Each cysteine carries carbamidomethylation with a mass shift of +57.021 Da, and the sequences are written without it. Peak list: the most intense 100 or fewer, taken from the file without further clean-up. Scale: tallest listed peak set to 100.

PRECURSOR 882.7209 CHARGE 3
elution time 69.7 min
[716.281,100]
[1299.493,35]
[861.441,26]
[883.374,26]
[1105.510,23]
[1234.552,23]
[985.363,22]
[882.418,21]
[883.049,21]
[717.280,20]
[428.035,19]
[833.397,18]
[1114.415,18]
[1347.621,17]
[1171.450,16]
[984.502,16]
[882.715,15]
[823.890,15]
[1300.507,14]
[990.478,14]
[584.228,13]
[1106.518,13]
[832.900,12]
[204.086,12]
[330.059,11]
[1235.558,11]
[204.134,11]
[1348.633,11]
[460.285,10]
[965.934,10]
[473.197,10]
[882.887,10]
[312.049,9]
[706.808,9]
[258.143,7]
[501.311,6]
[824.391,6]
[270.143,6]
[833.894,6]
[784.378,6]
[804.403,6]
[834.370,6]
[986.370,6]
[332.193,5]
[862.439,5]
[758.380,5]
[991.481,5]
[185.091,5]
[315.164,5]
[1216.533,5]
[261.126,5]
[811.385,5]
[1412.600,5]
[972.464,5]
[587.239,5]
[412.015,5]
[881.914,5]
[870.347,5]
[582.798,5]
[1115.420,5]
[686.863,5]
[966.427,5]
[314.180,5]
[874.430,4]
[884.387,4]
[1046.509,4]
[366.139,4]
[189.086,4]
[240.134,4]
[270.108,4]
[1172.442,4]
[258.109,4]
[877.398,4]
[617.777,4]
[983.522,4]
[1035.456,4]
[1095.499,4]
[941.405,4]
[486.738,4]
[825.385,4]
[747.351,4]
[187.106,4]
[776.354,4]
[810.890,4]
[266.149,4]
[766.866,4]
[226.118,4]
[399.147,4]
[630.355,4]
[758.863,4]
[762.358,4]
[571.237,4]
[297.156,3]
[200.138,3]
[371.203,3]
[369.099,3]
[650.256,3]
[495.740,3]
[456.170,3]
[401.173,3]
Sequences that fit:
  REDEGEPGDEGQLEDEGSQEKQGK, confident
Monoisotopic mass: 2645.1325 Da | Explained intensity: 62% | Cleavages seen: 16 of 23 | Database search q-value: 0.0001 | Neutral mass: 2645.141 Da
Identified fragments:
204.134,y2
332.193,y3
460.285,y4
804.403,y7
861.441,y8
990.478,y9
495.740,y9^2+
1105.510,y10
1234.552,y11
617.777,y11^2+
1347.621,y12
766.866,y14^2+
965.934,y18^2+
401.173,b3
587.239,b5
716.281,b6
870.347,b8
985.363,b9
1114.415,b10
1171.450,b11
1299.493,b12
650.256,b12^2+
1412.600,b13
706.808,b13^2+
187.106,y2-NH3
314.180,y3-H2O
315.164,y3-NH3
972.464,y9-H2O
486.738,y9-H2O^2+
1216.533,y11-H2O
882.715,parent^3+
240.134,internal-EK-H2O
258.109,internal-QE
258.143,internal-EK
270.108,internal-PGD
399.147,internal-EPGD
456.170,internal-PGDEG
584.228,internal-PGDEGQ
717.280,b6 13C
862.439,y8 13C
883.049,parent^3+ 13C
986.370,b9 13C
991.481,y9 13C
1106.518,y10 13C
1115.420,b10 13C
1235.558,y11 13C
1300.507,b12 13C
1348.633,y12 13C

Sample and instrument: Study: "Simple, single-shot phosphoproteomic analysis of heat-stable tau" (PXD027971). Organisms in this study: Macaca mulatta and Rattus norvegicus. Recorded for this sample: material: dorsolateral prefrontal cortex; time: 28.6 years of age; age group: aged; extract: heat-stable fraction, TiO2 phosphopeptide enrichment. Digestion protease: trypsin. The mass spectrometer was Q Exactive.